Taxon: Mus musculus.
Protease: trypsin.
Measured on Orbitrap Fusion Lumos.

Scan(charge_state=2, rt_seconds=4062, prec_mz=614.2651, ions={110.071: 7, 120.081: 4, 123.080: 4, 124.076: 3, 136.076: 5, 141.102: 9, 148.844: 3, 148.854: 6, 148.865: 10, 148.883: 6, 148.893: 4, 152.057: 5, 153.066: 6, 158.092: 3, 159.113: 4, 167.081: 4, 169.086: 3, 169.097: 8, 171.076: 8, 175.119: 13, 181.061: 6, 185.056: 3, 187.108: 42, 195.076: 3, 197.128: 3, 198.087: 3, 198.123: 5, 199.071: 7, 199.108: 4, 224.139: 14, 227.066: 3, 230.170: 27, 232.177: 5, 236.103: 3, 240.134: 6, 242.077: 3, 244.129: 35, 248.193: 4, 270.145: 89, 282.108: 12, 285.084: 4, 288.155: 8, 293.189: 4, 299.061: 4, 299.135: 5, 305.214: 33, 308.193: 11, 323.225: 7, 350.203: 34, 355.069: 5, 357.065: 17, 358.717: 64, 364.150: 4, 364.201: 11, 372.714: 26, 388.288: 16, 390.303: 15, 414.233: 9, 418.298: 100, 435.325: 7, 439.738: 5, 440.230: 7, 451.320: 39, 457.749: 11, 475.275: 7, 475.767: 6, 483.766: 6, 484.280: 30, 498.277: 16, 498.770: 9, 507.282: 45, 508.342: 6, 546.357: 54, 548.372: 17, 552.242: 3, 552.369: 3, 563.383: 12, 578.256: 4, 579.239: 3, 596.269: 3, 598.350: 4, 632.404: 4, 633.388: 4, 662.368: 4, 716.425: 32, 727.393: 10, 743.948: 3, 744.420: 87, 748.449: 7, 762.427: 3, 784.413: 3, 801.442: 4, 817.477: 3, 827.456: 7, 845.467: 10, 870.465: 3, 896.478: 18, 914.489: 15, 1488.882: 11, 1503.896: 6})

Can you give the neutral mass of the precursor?
Neutral mass: 1226.516 Da; formula: (m/z − 1.00728) × 2.

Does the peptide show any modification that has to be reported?
Yes. The peptide carries the following: a TMTpro tag on the N-terminus, phosphorylation on S3 and phosphorylation on S6.

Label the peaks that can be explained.
y2-H3PO4	187.11
y2	285.08
y3-H3PO4	288.16
whole tag	305.21
a1	390.30
b1	418.30
b2	546.36
b4-H3PO4	744.42
b5-H3PO4	845.47

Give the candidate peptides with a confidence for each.
- [TMTpro]-LQS[Phospho]ETS[Phospho]V	probable

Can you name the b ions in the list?
b1 and b2.

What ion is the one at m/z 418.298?
m/z 418.298 is identified as b1, representing the first residue (L), charge 1+.

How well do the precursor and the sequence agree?
The theoretical value, m/z 614.2652, yields a relative error of -0.1 ppm.

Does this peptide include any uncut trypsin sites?
Count: 0.